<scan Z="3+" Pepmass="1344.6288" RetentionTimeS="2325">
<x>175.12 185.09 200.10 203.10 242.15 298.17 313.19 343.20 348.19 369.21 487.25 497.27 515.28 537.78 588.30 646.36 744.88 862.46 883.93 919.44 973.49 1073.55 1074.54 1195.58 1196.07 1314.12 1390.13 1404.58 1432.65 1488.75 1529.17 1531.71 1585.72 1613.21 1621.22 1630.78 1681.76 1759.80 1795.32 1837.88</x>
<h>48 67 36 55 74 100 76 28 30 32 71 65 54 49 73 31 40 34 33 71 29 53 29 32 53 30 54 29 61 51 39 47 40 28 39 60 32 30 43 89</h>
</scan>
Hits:
1) TTLQALYAIYDNC[+57.0215]NSLHTN[+0.9840]AYDEAITTPTEESVRR, 45%
2) TTLQALYAIYDNC[+57.0215]N[+0.9840]SLHTNAYDEAITTPTEESVRR, 30%
3) TTLQALYAIYDN[+0.9840]C[+57.0215]NSLHTNAYDEAITTPTEESVRR, 15%
Localization is not certain.
Protein: Fused isobutyryl-CoA mutase (icmF, A5FHG1)
Position in protein: 936-970
Organism: Flavobacterium johnsoniae
Fragment annotation (top candidate): 175.12 (y1); 185.09 (b2-H2O); 200.10 (int QA); 203.10 (b2); 242.15 (int LQ); 298.17 (b3-H2O); 313.19 (int LQA); 343.20 (int TLQ); 348.19 (int ALY); 487.25 (y8++); 497.27 (b5-H2O); 515.28 (b5); 537.78 (y9++); 588.30 (y10++); 646.36 (y5); 744.88 (y13++); 862.46 (b8); 883.93 (y15++); 919.44 (y16++); 973.49 (y8); 1074.54 (y9); 1196.07 (y21++); 1390.13 (y24++); 1488.75 (y13); 1529.17 (y26++); 1585.72 (y27++); 1621.22 (y28++); 1837.88 (y16)

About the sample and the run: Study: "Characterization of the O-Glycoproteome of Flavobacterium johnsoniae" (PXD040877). The sample was prepared from Flavobacterium johnsoniae UW101. Recorded for this sample: strain: UW101; material: soluble fraction; extract: SDS-PAGE gel bands, trypsin digest. Protein digestion was performed with trypsin. These spectra were measured on Orbitrap Fusion Lumos.